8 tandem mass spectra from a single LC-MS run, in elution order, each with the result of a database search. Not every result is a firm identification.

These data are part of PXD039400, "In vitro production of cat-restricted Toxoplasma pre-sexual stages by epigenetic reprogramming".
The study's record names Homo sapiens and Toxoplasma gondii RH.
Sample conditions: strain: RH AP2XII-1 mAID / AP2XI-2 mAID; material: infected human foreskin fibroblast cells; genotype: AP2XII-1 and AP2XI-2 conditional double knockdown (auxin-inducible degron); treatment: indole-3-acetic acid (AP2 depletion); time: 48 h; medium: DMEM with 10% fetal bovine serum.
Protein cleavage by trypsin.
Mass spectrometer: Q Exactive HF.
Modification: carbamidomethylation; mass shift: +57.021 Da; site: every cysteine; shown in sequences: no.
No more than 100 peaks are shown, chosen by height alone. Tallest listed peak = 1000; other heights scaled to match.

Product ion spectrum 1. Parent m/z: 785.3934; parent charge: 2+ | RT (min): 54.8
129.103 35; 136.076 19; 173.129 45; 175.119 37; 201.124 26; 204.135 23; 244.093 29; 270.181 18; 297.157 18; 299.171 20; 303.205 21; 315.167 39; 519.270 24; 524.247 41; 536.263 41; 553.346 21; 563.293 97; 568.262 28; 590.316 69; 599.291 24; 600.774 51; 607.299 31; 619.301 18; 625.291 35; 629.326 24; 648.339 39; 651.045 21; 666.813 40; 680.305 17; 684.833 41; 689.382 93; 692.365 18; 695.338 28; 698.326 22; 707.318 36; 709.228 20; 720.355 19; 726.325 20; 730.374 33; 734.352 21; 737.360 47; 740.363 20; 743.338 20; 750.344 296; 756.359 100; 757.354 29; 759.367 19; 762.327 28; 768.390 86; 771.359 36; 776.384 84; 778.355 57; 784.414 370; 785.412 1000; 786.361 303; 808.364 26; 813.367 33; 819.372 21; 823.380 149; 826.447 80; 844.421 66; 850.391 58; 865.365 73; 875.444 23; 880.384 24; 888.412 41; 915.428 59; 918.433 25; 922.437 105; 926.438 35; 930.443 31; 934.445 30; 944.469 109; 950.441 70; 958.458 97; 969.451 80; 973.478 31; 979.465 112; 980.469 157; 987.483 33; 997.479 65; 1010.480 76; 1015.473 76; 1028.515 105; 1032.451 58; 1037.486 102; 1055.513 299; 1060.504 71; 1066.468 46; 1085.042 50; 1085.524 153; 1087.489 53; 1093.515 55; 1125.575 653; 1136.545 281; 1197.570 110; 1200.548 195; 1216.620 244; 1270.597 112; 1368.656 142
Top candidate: TVNEPAMHVATDVGK at M+1, probability 0.99
Ion assignments:
1125.575,y11
980.469,b9 M+1
1368.656,y13
979.465,b9
1028.515,y10
563.293,y11^2
689.382,y7
776.384,precursor-17^2
826.447,y8
590.316,y6
173.129,a2
684.833,y13^2
536.263,PAMHV internal
315.167,b3
129.103,y1-18
625.291,b12-17^2
607.299,PAMHVA internal
201.124,b2
880.384,b8
519.270,y5
204.135,y2
303.205,y3
726.325,b7-17
743.338,b7
297.157,b3-18
619.301,y12-17^2

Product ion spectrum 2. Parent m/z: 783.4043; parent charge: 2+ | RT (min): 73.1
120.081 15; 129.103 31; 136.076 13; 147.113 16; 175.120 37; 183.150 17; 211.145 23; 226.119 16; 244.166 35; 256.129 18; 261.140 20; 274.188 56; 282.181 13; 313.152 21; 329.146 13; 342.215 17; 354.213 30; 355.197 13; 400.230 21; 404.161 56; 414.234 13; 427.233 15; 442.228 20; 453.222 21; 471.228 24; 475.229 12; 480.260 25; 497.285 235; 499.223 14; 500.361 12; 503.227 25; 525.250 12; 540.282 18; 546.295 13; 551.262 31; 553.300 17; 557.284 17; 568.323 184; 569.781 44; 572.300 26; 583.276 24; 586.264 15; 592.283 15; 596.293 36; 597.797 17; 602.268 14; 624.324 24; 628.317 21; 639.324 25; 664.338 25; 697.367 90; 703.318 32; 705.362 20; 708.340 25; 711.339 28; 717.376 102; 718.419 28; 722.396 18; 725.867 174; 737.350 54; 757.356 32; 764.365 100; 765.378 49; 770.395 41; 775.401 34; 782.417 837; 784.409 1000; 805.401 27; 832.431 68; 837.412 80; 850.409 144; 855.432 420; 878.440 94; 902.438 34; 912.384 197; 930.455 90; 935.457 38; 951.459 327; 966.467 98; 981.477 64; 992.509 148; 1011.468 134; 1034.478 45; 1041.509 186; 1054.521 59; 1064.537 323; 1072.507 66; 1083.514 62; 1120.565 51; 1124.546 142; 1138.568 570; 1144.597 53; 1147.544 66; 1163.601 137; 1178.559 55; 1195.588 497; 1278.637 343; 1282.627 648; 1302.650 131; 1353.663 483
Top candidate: LPASGPWASEAPPAGR at M+2, probability 0.99
Ion assignments:
1282.627,y13
1138.568,y11
1195.588,y12
1353.663,y14
855.432,y9
497.285,y5
1041.509,y10
568.323,y6
725.867,y15^2
697.367,y7
837.412,y9-18
1178.559,y12-17
1120.565,y11-18
569.781,y11^2
175.120,y1
480.260,y5-17
211.145,b2
400.230,y4
313.152,PASG internal
256.129,PAS internal
183.150,a2
226.119,PAG internal
282.181,b3

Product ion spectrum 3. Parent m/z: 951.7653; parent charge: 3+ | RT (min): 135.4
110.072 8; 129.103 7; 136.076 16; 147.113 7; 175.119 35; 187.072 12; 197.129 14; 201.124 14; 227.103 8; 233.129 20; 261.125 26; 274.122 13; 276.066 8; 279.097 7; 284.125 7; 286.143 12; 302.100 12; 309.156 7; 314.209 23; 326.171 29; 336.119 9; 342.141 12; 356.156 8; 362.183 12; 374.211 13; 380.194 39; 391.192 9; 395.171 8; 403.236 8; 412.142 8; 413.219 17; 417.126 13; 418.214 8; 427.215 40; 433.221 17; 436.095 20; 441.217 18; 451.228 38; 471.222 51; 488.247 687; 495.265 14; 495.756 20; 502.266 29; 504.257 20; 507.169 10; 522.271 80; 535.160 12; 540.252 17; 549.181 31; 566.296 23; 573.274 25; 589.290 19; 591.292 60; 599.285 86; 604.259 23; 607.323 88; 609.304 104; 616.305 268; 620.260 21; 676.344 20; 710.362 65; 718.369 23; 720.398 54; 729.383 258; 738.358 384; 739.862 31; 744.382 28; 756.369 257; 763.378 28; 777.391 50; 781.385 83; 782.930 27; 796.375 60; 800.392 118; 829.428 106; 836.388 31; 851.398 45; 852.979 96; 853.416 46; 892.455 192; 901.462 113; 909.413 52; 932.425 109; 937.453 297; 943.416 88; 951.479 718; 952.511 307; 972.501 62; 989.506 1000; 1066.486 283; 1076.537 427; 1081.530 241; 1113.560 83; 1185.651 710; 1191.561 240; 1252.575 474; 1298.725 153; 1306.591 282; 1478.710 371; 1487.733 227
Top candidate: ELHAASFPVEYDGEDDSPYLQPSER at M+2, probability 0.99
Protein's organism: Toxoplasma gondii
Ion assignments:
989.506,y8
488.247,y4
1076.537,y9
738.358,b7-18
1306.591,y11
616.305,y5
729.383,y6
756.369,b7
1081.530,b10
1191.561,y10
892.455,y7
609.304,b6
599.285,y5-17
522.271,b5
591.292,b6-18
471.222,y4-17
853.416,b8
427.215,b8^2
380.194,b3
451.228,b4
175.119,y1
502.266,PYLQ internal
326.171,PVE internal
261.125,PY internal
604.259,PVEYD internal
504.257,b5-18
233.129,PY-28 internal
433.221,b4-18
136.076,Imm-Y
495.265,y8^2
197.129,PV internal
417.126,DGED internal
374.211,PYL internal
187.072,GE internal
302.100,DGE internal
362.183,b3-18
391.192,y3
336.119,YDG internal
110.072,Imm-H
418.214,b8-18^2
279.097,YD internal

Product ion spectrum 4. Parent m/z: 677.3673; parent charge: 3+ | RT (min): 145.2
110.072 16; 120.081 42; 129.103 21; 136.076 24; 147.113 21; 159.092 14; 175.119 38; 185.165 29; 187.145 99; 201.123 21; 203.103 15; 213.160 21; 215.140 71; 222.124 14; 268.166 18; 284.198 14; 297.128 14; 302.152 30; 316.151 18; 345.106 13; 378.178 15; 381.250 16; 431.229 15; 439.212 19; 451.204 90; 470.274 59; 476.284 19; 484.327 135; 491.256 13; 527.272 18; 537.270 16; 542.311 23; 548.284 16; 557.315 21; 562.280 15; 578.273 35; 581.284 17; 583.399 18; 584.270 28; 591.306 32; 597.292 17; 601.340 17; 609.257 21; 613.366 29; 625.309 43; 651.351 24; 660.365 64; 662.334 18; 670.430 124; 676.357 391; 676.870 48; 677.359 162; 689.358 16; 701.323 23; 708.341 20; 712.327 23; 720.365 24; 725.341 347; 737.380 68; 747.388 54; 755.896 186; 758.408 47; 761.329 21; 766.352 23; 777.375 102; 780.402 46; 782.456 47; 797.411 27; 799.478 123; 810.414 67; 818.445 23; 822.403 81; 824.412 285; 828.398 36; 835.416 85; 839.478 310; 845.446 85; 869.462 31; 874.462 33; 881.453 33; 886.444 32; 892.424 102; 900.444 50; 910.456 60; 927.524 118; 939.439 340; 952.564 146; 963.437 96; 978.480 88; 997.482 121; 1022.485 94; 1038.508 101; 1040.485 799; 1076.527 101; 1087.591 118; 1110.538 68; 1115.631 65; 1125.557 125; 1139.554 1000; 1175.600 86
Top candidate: LVAFSPPSSSQQESVPVLR at M+2, probability 0.90
Protein's organism: Toxoplasma gondii
Ion assignments:
755.896,y14^2
484.327,y4
670.430,y6
799.478,y7
927.524,y8
747.388,y14-17^2
782.456,y7-17
120.081,Imm-F
175.119,y1
185.165,a2
213.160,b2
583.399,y5
284.198,b3

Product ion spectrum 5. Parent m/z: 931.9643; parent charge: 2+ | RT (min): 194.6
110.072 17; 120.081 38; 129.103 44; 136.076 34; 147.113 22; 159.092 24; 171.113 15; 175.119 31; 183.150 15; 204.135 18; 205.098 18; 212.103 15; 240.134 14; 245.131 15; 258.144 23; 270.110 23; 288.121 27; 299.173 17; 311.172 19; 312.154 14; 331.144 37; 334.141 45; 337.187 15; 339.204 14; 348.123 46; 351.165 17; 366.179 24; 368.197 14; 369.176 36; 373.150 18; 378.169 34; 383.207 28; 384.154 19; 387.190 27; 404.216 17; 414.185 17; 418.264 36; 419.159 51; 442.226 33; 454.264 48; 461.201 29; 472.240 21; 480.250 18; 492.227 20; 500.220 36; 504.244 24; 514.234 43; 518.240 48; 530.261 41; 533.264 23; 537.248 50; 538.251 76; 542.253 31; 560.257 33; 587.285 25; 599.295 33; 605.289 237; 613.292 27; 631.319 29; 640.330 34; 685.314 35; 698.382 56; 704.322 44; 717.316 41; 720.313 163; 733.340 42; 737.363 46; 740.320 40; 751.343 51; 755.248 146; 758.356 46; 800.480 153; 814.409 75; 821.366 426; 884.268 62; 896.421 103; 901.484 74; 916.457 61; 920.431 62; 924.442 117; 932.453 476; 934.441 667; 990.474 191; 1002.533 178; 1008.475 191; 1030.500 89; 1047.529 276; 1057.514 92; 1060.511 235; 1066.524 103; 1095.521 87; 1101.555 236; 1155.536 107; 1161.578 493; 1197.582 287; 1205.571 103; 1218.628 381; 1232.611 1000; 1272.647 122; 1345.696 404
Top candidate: VASEMIANLLTDSNS(+27.99)AAK, probability 0.75; VASEMIANLLTDS(+27.99)NSAAK, probability 0.05
The fragments leave the site open.
Protein's organism: Toxoplasma gondii
Ion assignments under the best match:
1232.611,y12
934.441,y9
1161.578,y11
821.366,y8
1345.696,y13
1047.529,y10
605.289,y6
720.313,y7
1030.500,y10-17
419.159,ASEM internal
348.123,SEM internal
129.103,y1-18
369.176,b4-18
500.220,b5-18
631.319,b6
613.292,b6-18
288.121,ASE internal
387.190,b4
587.285,y6-18
270.110,ASE-18 internal
258.144,b3
147.113,y1
404.216,y4
299.173,IAN internal
171.113,b2
245.131,MI internal
240.134,b3-18

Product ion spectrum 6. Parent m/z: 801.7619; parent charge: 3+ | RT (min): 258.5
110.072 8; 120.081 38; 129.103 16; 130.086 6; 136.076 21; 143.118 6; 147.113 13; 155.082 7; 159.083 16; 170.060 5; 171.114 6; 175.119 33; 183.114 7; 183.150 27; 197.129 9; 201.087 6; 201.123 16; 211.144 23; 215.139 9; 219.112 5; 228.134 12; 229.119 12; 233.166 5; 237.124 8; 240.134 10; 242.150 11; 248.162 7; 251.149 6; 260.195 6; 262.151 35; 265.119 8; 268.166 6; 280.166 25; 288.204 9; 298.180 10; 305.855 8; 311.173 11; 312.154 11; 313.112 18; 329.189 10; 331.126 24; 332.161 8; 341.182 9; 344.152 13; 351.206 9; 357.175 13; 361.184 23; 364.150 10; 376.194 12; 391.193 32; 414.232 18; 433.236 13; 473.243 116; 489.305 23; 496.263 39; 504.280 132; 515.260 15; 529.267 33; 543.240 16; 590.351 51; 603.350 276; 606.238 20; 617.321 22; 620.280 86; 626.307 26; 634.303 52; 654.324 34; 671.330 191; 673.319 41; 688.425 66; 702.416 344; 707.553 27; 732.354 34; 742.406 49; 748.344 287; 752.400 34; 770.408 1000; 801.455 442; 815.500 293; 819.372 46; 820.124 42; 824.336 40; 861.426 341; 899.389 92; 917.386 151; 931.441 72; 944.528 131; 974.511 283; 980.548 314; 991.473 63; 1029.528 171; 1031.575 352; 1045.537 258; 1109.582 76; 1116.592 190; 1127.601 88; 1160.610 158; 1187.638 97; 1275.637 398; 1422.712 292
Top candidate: KGEVDAAVPLFDESELVVLESR at M+1, probability 0.99
Ion assignments:
770.408,b8
1275.637,y11
1031.575,y9
702.416,y6
980.548,b10
815.500,y7
1422.712,y12
603.350,y5
671.330,b7
1160.610,y10
504.280,y4
944.528,y8
473.243,PLFD internal
1127.601,b11
1109.582,b11-18
742.406,a8
120.081,Imm-F
262.151,y2
752.400,b8-18
529.267,b5
175.119,y1
391.193,y3
183.150,PL-28 internal
211.144,PL internal
414.232,b4
201.123,EV-28 internal
357.175,VDAA internal
229.119,EV internal
242.150,AAV internal
197.129,VP internal
143.118,AV-28 internal
171.114,AV internal
268.166,AVP internal

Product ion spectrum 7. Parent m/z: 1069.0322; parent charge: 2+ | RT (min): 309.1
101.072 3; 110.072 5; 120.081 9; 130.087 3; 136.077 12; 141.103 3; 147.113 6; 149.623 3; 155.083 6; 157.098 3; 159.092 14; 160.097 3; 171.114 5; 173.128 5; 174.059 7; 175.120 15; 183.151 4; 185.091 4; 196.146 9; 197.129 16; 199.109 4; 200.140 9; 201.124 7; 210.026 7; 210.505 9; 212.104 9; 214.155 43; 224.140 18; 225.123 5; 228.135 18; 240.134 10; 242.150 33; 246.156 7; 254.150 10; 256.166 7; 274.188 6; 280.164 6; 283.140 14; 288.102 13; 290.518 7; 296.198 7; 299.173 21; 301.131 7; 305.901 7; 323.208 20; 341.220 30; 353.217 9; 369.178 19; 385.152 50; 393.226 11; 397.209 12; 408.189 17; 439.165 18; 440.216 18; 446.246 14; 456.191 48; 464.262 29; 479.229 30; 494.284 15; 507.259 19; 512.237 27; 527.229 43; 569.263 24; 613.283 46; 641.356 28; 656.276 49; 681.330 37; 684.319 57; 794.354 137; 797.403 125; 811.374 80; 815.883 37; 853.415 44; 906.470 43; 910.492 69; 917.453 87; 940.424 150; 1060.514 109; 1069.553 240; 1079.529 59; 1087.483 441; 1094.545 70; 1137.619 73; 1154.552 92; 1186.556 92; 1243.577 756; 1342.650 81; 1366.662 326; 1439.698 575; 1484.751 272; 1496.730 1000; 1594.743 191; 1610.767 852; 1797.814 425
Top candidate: QIVWNGPVGVFEW(+31.99)EAFAR, probability 0.90
Precursor mass error: +3.3 ppm | Protein's organism: Homo sapiens
Ion assignments:
1496.730,y13
1610.767,y14
1243.577,y10
1439.698,y12
1087.483,y8
940.424,y7
794.354,y6-17
1060.514,precursor-17^2
1186.556,y9
1342.650,y11
811.374,y6
613.283,y10-18^2
214.155,a2
681.330,b6-17
242.150,b2
341.220,b3
464.262,y4
323.208,b3-18
224.140,b2-18
197.129,PV internal
175.120,y1
159.092,Imm-W
393.226,y3
254.150,GPV internal
120.081,Imm-F
353.217,PVGV internal
246.156,y2
301.131,WN internal
256.166,VGV internal
155.083,GP internal
225.123,b2-17
160.097,Imm-W M+1
157.098,VG internal
101.072,a1

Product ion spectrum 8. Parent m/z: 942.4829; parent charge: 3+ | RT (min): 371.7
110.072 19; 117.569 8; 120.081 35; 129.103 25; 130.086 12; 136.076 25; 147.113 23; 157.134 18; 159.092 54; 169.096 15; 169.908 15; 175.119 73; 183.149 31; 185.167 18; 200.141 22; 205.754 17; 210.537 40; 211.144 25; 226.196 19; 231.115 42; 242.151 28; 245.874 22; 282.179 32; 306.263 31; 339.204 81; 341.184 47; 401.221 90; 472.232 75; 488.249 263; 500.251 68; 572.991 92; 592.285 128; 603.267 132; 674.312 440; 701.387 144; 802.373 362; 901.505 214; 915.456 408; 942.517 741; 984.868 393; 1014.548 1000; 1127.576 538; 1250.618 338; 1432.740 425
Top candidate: ALQEYEAVHALVDAWIVLQADSPER at M+2, probability 0.80; ALQ(+0.98)EYEAVHALVDAWIVLQADSPER at M+1, probability 0.10
Either deamidation, or the instrument picked a heavier isotope.
Protein's organism: Toxoplasma gondii
Ion assignments under the best match:
674.312,y6
915.456,y8
802.373,y7
488.249,y4
603.267,y5
401.221,y3
175.119,y1
159.092,Imm-W
136.076,Imm-Y
110.072,Imm-H
157.134,a2